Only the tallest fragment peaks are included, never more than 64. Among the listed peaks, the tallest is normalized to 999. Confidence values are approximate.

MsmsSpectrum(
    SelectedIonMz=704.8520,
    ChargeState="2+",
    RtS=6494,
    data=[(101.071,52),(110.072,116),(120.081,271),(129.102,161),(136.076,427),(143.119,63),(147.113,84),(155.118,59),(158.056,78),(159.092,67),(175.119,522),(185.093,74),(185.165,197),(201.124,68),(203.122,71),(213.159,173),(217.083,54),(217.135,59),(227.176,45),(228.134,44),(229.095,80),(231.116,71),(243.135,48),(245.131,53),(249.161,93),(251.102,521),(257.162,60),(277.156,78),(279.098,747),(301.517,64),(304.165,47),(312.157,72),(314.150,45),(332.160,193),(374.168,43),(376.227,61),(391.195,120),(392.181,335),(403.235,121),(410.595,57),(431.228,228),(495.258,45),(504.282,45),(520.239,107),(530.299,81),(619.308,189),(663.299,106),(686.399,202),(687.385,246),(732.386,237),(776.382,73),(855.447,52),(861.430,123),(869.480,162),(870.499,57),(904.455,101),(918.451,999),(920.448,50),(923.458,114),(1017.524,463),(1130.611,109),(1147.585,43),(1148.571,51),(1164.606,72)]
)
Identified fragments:
| m/z | ion |
|---|---|
| 175.119 | y1 |
| 304.165 | y2 |
| 391.195 | y3 |
| 520.239 | y4 |
| 619.308 | y5 |
| 732.386 | y6 |
| 861.430 | y7 |
| 431.228 | y7 2+ |
| 918.451 | y8 |
| 1017.524 | y9 |
| 1130.611 | y10 |
| 279.098 | b2 |
| 392.181 | b3 |
| 374.168 | b3-H2O |
| 251.102 | a2 |
| 185.165 | int(LV-CO) |
| 213.159 | int(LV) |
| 217.083 | int(ES) |
| 243.135 | int(EI) |
| 249.161 | int(YL-CO) |
| 277.156 | int(YL) |
| 376.227 | int(YLV) |
| 136.076 | immonium Y |
Best hit: DYLVGEIVESER
Probability: 99%
Other candidates: none found
PTMs: none | Bonds covered: 10 of 11 | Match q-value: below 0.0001 | Source protein: Cytochrome b5 (DPMN_174108, A0A9D4IHK1) | Position in protein: 73-84 | Observed mass: 1407.689 Da | Residues the ladder does not order: D1-Y2

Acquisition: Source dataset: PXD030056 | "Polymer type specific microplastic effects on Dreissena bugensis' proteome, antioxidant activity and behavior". The sample originates from Dreissena rostriformis bugensis. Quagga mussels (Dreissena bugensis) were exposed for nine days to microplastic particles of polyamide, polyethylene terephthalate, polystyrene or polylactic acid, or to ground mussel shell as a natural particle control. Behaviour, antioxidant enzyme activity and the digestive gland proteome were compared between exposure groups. The protease used was trypsin. Instrument | Q Exactive HF-X.